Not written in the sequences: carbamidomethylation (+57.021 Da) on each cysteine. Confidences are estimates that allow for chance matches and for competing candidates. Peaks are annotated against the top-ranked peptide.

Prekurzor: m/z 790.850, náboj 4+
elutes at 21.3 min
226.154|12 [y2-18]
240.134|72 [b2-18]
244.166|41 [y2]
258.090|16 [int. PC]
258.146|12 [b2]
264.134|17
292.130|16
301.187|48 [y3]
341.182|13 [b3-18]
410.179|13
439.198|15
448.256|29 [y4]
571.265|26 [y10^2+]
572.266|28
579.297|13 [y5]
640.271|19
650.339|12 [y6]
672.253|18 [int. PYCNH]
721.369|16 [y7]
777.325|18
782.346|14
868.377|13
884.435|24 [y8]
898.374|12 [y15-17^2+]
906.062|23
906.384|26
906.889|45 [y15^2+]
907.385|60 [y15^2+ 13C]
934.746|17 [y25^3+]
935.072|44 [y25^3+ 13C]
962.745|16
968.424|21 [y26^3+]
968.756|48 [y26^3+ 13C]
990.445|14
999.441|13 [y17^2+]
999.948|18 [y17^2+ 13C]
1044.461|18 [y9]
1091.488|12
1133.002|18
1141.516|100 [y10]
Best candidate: (+43.01)-TLTSGGHAEHEGKPYCNHPCYAAMFGPK, 90%
Mods: carbamylation on the N-terminus
Explained intensity: 74%
Cleavages seen: 13 of 27
From protein: Cysteine-rich protein 1 (CRIP1, P50238)
Protein's organism: Homo sapiens
Measured neutral mass: 3159.371 Da

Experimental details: Species sampled: Homo sapiens. The sample: material: lung tissue; clinical group: lung squamous cell carcinoma tumor; method: label-free LC-MS/MS, Q Exactive, basic reversed-phase fractionation; fraction: bRPLC fraction 12. Digestion of the proteins employed trypsin. Peptide fragmentation: HCD.